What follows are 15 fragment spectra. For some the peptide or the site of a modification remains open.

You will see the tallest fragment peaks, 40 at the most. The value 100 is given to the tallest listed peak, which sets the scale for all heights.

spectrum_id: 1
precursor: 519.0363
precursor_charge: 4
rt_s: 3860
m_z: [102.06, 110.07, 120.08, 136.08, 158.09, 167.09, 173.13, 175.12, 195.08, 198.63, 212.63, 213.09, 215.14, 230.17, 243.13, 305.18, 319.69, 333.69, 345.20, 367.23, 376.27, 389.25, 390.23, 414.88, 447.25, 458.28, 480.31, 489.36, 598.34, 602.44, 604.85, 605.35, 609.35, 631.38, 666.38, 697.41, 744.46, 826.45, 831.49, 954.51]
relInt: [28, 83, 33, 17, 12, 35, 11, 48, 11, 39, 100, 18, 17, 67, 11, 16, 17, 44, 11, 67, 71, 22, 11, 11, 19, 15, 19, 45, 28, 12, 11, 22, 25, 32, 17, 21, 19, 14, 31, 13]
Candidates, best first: {"[TMT6plex]-HLE[Carbamidomethyl]INPDHSIIETLR": "uncertain", "[TMT6plex]-H[Carbamidomethyl]LEINPDHSIIETLR": "outside chance"}
The doubt is over which residue is modified.
Peak labels for the leading candidate: 110.07 imm. H; 367.23 b1; 230.17 intact tag; 175.12 y1; 333.69 b3^2+; 631.38 y5; 831.49 y7; 102.06 imm. E; 389.25 y3; 447.25 b5^2+; 744.46 y6; 480.31 b2; 666.38 b3; 158.09 y1-NH3; 390.23 b4^2+; 414.88 b8^3+

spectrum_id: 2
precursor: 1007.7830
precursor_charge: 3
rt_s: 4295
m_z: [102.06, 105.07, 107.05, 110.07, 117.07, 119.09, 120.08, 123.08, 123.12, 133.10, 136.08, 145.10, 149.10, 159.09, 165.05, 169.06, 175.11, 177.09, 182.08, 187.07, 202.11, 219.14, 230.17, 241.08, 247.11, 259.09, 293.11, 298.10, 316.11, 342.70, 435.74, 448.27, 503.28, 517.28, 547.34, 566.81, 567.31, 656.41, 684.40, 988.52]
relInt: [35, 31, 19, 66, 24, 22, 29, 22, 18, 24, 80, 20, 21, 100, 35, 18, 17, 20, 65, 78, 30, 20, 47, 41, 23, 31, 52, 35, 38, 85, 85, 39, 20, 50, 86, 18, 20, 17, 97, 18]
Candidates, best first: {"[TMT6plex]-AFVHWYVGEGM[Oxidation]EEGEFSEAREDMA": "outside chance", "[TMT6plex]-AFVHWYVGEGMEEGEFSEAREDM[Oxidation]A": "outside chance"}
The doubt is over which residue is modified.
Peak labels for the leading candidate: 159.09 imm. W; 684.40 b4; 547.34 b3; 435.74 b5^2+; 342.70 b4^2+; 136.08 imm. Y; 187.07 GE internal; 110.07 imm. H; 517.28 b6^2+; 230.17 intact tag; 241.08 EE-H2O internal; 448.27 b2; 316.11 EEG internal; 102.06 imm. E; 298.10 EEG-H2O internal; 259.09 EE internal; 120.08 imm. F; 567.31 b7^2+ iso1; 566.81 b7^2+; 169.06 GE-H2O internal; 656.41 a4

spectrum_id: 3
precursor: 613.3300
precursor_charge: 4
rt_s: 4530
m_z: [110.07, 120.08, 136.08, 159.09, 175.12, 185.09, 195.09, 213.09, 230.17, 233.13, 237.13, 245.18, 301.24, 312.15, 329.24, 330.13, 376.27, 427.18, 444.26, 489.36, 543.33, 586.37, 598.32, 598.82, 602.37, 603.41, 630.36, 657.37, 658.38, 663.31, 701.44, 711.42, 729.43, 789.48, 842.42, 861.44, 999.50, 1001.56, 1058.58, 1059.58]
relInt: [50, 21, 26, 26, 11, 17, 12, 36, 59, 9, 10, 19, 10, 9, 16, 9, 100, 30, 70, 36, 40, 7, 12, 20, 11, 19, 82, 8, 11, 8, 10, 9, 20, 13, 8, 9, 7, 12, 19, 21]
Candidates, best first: {"[TMT6plex]-VDVSVPDVDVHGPDWNLK[TMT6plex] with an M+1 precursor": "secure"}
Peak labels: 376.27 y1; 630.36 b4; 444.26 b2; 230.17 intact tag; 110.07 imm. H; 543.33 b3; 213.09 PD internal; 489.36 y2; 427.18 PDVD internal; 159.09 imm. W; 1059.58 y7 iso1; 729.43 b5; 598.82 y8^2+ iso1; 1058.58 y7; 245.18 y2^2+; 603.41 y3; 185.09 PD-CO internal; 329.24 b1; 789.48 y4; 1001.56 y6; 598.32 y8^2+; 195.09 HG internal; 602.37 a4; 237.13 VH internal; 301.24 a1; 701.44 a5; 711.42 b5-H2O; 330.13 DVD internal; 312.15 VPD internal; 663.31 PDVDVH internal; 586.37 y3-NH3

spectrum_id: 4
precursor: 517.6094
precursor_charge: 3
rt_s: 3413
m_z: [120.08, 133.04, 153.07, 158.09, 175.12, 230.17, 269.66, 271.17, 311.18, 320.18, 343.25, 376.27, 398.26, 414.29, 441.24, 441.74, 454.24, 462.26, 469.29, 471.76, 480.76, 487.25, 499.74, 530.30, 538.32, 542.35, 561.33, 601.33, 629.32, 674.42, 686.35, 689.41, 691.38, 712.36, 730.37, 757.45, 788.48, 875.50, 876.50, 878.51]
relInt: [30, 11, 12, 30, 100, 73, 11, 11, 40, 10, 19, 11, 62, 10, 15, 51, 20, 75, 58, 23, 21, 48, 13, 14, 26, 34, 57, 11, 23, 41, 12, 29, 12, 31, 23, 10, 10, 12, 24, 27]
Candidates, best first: {"[TMT6plex]-PAAC[Carbamidomethyl]TM[Oxidation]LVSSLR": "secure"}
Peak labels: 175.12 y1; 462.26 y4; 230.17 intact tag; 398.26 b2; 469.29 b3; 561.33 y5; 674.42 y6; 712.36 b5-H2O; 158.09 y1-NH3; 730.37 b5; 629.32 b4; 133.04 imm. C(cam); 601.33 a4; 271.17 y2-NH3; 757.45 y7-CH4SO

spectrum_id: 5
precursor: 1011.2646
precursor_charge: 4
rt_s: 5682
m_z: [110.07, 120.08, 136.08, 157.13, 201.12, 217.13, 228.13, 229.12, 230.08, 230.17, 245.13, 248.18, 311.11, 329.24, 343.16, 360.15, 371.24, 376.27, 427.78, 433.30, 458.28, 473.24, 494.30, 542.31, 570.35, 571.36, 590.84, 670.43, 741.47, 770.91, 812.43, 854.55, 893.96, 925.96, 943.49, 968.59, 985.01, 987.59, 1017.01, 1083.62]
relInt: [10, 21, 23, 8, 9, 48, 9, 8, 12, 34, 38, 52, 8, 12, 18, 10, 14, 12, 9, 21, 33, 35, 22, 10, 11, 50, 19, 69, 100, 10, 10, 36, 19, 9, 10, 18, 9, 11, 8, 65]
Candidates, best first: {"[TMT6plex]-VEIVAINDPFIDLNYMVYMFQYDSTHGK[TMT6plex]FN": "probable"}
Peak labels: 741.47 b5; 670.43 b4; 1083.62 b8; 571.36 b3; 217.13 PF-CO internal; 245.13 PF internal; 854.55 b6; 473.24 DPFI internal; 230.17 intact tag; 458.28 b2; 136.08 imm. Y; 120.08 imm. F; 968.59 b7; 343.16 IND internal; 329.24 b1; 230.08 ND internal; 110.07 imm. H; 360.15 DPF internal; 228.13 IN internal; 201.12 ID-CO internal; 229.12 ID internal

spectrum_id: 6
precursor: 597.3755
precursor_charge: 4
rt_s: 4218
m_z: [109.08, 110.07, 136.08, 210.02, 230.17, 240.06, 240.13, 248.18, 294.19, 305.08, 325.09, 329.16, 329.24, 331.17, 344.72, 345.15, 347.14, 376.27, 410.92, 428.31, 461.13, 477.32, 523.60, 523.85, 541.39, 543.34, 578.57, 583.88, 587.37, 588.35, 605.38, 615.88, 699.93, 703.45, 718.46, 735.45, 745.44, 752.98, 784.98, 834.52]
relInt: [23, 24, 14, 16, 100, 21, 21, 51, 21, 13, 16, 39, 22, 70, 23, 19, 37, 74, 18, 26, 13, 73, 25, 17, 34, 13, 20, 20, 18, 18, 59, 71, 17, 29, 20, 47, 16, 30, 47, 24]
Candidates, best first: {"[TMT6plex]-VVIM[Oxidation]GAGK[TMT6plex]PAAVVLQTK[TMT6plex] with an M+1 precursor": "secure"}
Peak labels: 230.17 intact tag; 376.27 y1; 477.32 y2; 615.88 b8^2+; 605.38 y3; 784.98 b12^2+; 735.45 b11^2+; 541.39 b3; 428.31 b2; 834.52 b13^2+; 329.24 b1; 240.13 PAA internal; 294.19 y3-H2O^2+; 718.46 y4; 588.35 y3-NH3; 587.37 y3-H2O; 699.93 b10^2+; 745.44 b5; 543.34 GAGK[TMT6plex] internal

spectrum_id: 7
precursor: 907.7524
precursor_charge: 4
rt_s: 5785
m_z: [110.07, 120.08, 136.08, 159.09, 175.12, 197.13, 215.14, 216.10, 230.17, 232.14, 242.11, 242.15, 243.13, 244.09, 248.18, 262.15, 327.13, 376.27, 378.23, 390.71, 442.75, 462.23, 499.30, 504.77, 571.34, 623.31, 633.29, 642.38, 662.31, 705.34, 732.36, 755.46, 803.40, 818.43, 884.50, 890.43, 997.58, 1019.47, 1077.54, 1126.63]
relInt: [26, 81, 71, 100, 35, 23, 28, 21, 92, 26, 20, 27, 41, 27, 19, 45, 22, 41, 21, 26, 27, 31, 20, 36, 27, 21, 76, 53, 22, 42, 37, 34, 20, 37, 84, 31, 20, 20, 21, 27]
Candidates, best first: {"[TMT6plex]-NVQALEIELQSQLALK[TMT6plex]QSLEASLAETEGR with an M+1 precursor": "probable"}
Peak labels: 230.17 intact tag; 884.50 b6; 642.38 b4; 175.12 y1; 755.46 b5; 462.23 y4; 1126.63 b8; 571.34 b3; 232.14 y2; 662.31 y6; 997.58 b7

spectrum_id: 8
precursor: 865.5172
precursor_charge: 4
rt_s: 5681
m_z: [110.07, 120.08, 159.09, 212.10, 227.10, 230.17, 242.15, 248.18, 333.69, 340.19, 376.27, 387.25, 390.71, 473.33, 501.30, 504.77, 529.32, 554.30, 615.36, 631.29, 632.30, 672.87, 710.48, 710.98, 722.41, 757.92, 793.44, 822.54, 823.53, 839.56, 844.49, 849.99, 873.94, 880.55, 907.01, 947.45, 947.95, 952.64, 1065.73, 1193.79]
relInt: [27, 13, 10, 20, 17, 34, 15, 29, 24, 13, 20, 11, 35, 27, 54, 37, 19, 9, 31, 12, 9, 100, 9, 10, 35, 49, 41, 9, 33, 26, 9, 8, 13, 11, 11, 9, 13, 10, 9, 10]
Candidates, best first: {"[TMT6plex]-GK[TMT6plex]EIDIDDVAAINPELLQLLPLRPK[TMT6plex] with an M+1 precursor": "secure"}
Peak labels: 672.87 b8^2+; 501.30 b5^2+; 757.92 b10^2+; 793.44 b11^2+; 722.41 b9^2+; 230.17 intact tag; 823.53 y12^2+; 615.36 b7^2+; 473.33 y2; 839.56 y5; 376.27 y1; 212.10 NP internal; 227.10 PE internal; 242.15 LQ internal; 340.19 PEL internal; 387.25 b3^2+; 907.01 b13^2+; 880.55 y13^2+; 952.64 y6; 710.98 y10^2+ iso1; 1193.79 y8; 1065.73 y7; 710.48 y10^2+; 822.54 y5-NH3; 849.99 b12^2+

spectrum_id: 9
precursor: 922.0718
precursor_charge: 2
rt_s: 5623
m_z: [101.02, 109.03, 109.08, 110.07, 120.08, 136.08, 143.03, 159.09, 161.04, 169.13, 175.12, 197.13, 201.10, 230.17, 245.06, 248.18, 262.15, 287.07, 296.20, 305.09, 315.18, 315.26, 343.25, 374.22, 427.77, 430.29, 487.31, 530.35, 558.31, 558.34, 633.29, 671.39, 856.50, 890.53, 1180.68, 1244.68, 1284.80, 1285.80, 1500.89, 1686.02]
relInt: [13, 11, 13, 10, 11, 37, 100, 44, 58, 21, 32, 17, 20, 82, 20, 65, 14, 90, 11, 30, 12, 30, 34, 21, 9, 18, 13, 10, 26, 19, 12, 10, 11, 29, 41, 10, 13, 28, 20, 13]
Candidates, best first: {"[TMT6plex]-ISQPVVVVAIVGLYR with an M+1 precursor": "favoured", "[TMT6plex]-LSGGEK[TMT6plex]QRVAIAR": "outside chance"}
The fragments do not clearly separate these candidates.
Peak labels for the leading candidate: 230.17 intact tag; 136.08 imm. Y; 343.25 b1; 175.12 y1; 315.26 a1; 1285.80 y12 iso1; 558.34 b3; 430.29 b2; 1284.80 y12; 296.20 PVV internal; 530.35 a3

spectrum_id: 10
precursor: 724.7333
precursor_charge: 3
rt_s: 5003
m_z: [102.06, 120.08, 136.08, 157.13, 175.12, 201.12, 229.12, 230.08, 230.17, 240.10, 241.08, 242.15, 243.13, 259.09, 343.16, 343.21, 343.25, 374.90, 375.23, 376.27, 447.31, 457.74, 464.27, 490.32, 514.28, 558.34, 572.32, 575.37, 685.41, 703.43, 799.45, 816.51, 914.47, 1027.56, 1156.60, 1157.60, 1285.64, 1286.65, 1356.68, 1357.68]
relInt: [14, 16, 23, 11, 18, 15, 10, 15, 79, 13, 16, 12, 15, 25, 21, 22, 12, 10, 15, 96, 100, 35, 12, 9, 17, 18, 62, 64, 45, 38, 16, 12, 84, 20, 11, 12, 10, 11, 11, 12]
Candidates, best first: {"[TMT6plex]-NK[Succinyl]LNDLEEALQQAK[TMT6plex]": "probable"}
Peak labels: 447.31 y2; 376.27 y1; 914.47 b5; 230.17 intact tag; 575.37 y3; 572.32 b2; 685.41 b3; 703.43 y4; 457.74 b5^2+; 259.09 EE internal; 343.16 LND internal; 1027.56 b6; 558.34 y3-NH3; 514.28 b6^2+; 241.08 EE-H2O internal; 799.45 b4; 243.13 LE internal; 201.12 DL-CO internal; 230.08 ND internal; 102.06 imm. E; 1157.60 b7 iso1; 242.15 LQ internal; 816.51 y5; 1357.68 b9 iso1; 1156.60 b7; 1286.65 b8 iso1; 1356.68 b9; 229.12 DL internal; 1285.64 b8

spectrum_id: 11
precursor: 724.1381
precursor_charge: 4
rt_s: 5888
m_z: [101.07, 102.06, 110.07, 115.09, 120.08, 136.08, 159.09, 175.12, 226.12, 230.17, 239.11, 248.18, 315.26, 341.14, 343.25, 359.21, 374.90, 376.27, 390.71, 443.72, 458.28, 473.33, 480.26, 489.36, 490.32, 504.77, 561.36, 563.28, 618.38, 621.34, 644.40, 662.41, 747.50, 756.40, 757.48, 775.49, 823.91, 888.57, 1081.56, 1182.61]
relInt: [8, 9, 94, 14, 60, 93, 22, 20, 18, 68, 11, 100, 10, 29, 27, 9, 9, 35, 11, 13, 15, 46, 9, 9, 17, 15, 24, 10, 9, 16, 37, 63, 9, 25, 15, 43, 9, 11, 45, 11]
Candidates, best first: {"[TMT6plex]-LFATLLPQDPTFHTPLDLYAYAR with an M+1 precursor": "probable", "[TMT6plex]-LFATLLPQ[Deamidated]DPTFHTPLDLYAYAR": "outside chance"}
The extra dalton could be deamidation or an isotope peak.
Peak labels for the leading candidate: 110.07 imm. H; 136.08 imm. Y; 230.17 intact tag; 662.41 b4; 120.08 imm. F; 1081.56 y9; 775.49 b5; 644.40 b4-H2O; 341.14 PQD internal; 343.25 b1; 756.40 y6; 561.36 b3; 175.12 y1; 226.12 PQ internal; 490.32 b2; 757.48 b5-H2O; 1182.61 y10; 239.11 HT internal; 888.57 b6; 315.26 a1; 823.91 y14-H2O^2+; 480.26 y4; 101.07 imm. Q

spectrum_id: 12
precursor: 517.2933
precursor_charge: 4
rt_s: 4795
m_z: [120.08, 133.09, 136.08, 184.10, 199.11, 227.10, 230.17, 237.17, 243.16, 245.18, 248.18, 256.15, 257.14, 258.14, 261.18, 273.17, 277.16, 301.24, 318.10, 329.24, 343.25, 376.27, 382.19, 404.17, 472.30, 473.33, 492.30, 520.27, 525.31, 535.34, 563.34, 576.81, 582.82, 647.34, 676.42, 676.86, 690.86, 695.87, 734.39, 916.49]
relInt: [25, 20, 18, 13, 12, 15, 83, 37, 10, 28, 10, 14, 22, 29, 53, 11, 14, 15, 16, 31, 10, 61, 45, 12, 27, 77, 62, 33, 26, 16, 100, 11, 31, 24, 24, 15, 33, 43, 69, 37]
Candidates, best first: {"[TMT6plex]-VYALPEDLVEVNPK[TMT6plex] plus a sodium ion in place of a proton (+21.982 Da), site not determined": "probable"}
Peak labels: 563.34 b3; 230.17 intact tag; 473.33 y2; 492.30 b2; 376.27 y1; 695.87 y10^2+; 237.17 y2^2+; 582.82 y8^2+; 329.24 b1; 647.34 y9^2+; 676.42 b4; 136.08 imm. Y; 535.34 a3; 227.10 PE internal; 301.24 a1; 199.11 PE-CO internal

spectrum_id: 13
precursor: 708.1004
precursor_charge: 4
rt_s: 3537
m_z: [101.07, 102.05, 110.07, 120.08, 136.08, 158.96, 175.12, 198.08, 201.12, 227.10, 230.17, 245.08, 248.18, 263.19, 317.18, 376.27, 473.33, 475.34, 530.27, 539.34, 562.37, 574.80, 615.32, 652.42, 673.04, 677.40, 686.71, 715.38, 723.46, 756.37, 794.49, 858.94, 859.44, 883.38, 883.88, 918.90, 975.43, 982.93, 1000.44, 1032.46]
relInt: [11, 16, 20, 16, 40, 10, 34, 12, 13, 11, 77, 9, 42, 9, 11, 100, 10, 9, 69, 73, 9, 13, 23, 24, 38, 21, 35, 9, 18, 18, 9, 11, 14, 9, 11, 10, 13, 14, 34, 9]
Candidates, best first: {"[TMT6plex]-EGNPEEDITADQTNAQAAALYK[TMT6plex] with a sodium ion in place of a proton (+21.982 Da); the site is not settled": "uncertain"}
Peak labels: 376.27 y1; 230.17 intact tag; 539.34 y2; 530.27 b3; 136.08 imm. Y; 1000.44 b7; 652.42 y3; 723.46 y4; 756.37 b5; 102.05 imm. E; 859.44 y14^2+ iso1; 227.10 PE internal; 858.94 y14^2+; 101.07 imm. Q; 794.49 y5; 245.08 ED internal

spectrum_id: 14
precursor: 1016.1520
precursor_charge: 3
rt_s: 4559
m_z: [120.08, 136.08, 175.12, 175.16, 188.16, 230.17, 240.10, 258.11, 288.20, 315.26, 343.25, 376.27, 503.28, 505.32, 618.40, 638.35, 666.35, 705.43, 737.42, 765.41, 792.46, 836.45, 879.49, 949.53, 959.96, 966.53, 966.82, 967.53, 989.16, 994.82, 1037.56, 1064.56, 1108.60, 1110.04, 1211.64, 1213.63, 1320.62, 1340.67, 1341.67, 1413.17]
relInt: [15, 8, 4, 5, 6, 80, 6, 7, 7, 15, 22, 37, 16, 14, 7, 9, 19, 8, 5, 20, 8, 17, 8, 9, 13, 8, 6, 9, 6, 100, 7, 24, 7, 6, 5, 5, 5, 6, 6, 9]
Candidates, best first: {"[TMT6plex]-LC[Carbamidomethyl]YVALDFEQEMATAASSSSLEK[TMT6plex] with a potassium ion in place of a proton (+37.956 Da) (unlocalised)": "probable"}
Peak labels: 230.17 intact tag; 376.27 y1; 1064.56 b7; 343.25 b1; 765.41 b4; 666.35 b3; 836.45 b5; 503.28 b2; 120.08 imm. F; 315.26 a1; 505.32 y2; 949.53 b6; 638.35 a3; 967.53 y7 iso1; 966.53 y7; 705.43 y4; 792.46 y5; 136.08 imm. Y; 879.49 y6; 618.40 y3; 258.11 EQ internal; 1108.60 y9; 1037.56 y8; 1341.67 b9 iso1; 1340.67 b9; 240.10 EQ-H2O internal; 737.42 a4

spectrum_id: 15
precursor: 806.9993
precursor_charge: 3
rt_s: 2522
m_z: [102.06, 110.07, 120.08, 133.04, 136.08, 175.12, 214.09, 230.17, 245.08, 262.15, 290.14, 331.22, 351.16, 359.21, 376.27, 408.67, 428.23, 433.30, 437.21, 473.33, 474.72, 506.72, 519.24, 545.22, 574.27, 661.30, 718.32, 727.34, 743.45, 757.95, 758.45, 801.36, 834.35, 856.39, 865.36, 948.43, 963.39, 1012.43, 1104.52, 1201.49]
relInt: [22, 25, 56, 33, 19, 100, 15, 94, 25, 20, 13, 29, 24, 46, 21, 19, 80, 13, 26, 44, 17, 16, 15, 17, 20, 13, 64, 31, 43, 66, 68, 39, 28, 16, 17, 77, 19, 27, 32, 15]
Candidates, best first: {"[TMT6plex]-EC[Carbamidomethyl]P[Oxidation]SDEC[Carbamidomethyl]GAGVFM[Oxidation]GSHFDR": "favoured"}
Peak labels: 175.12 y1; 230.17 intact tag; 948.43 y8-CH4SO; 718.32 y6; 120.08 imm. F; 359.21 b1; 801.36 y7-CH4SO; 133.04 imm. C(cam); 1104.52 y10-CH4SO; 331.22 a1; 834.35 b5; 1012.43 y8; 437.21 y3; 110.07 imm. H; 102.06 imm. E; 574.27 y4; 963.39 b6; 474.72 y8-CH4SO^2+; 865.36 y7; 506.72 y8^2+; 519.24 b2; 290.14 y2; 661.30 y5

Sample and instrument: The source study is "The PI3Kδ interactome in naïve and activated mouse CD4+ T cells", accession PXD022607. The specimen is from Mus musculus. Sample details: material: CD4+ T cell blasts; extract: streptavidin affinity purification; mixed: p110δ-AviTag vs control pull-down, unstimulated vs TCR-stimulated. Peptides were generated by digestion with trypsin. The instrument in this experiment was Q Exactive Plus; ions were fragmented by HCD.